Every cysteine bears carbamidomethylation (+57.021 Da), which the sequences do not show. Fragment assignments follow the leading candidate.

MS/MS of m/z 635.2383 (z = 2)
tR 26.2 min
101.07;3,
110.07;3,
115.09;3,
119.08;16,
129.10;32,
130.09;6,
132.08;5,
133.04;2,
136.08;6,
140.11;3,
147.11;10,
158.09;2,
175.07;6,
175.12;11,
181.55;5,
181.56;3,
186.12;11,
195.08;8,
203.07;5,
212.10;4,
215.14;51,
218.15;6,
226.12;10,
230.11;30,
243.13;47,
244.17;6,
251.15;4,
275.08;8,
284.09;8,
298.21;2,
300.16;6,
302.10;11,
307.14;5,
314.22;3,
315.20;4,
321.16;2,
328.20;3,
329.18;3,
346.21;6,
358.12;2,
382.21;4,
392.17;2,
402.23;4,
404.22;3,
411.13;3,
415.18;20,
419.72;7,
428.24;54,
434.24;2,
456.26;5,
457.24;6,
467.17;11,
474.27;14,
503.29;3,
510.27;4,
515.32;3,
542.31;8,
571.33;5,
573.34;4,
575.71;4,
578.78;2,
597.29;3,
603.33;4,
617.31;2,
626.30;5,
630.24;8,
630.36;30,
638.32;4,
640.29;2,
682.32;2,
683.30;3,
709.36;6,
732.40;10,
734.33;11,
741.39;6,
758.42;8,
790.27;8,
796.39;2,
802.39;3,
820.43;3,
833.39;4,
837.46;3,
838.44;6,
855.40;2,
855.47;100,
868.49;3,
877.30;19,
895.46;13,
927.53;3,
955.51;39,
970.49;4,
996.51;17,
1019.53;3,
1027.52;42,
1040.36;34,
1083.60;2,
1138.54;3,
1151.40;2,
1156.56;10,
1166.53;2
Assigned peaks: 1040.36 is y7, 129.10 is y1-H2O, 230.11 is b2, 877.30 is y6, 467.17 is y3, 147.11 is y1, 790.27 is y5, 630.24 is y4, 136.08 is imm. Y, 130.09 is y1-NH3, 307.14 is y2, 575.71 is y8-H2O^2+, 212.10 is b2-H2O, 101.07 is imm. Q, 1151.40 is y8-NH3, 133.04 is imm. C(cam)
Candidate: TQYSCYCCK, 99%
Modified residues: only the fixed ones; Molecular formula: C51H76N14O18S3; Theoretical neutral mass: 1268.4624 Da; Error: -0.3 ppm; Explained intensity: 19%; Bonds covered: 7 of 8; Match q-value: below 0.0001; Taxon: Homo sapiens; Observed mass: 1268.462 Da
Further peaks fit a co-eluting peptide: NCTYTQVQTR [z=2] - 175.12 is y1, 275.08 is b2, 404.22 is y3, 503.29 is y4, 732.40 is y6, 895.46 is y7, 996.51 is y8

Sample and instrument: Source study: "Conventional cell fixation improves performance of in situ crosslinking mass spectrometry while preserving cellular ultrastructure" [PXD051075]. Species listed for the study: Escherichia coli and Homo sapiens. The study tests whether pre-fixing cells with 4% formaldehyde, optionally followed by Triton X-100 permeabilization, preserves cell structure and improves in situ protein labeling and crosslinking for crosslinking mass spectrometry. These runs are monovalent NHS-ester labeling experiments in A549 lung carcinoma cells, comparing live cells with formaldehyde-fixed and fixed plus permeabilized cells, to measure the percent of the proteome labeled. Recorded for this sample: strain: A549; material: cells; treatment: 4% formaldehyde fixation; dose: 1 mM labeling reagent; time: 30 min labeling; medium: Ham's F-12K with 10% FBS. Proteins were cut into peptides with trypsin. Fragmentation by HCD; spectra measured on Orbitrap Eclipse.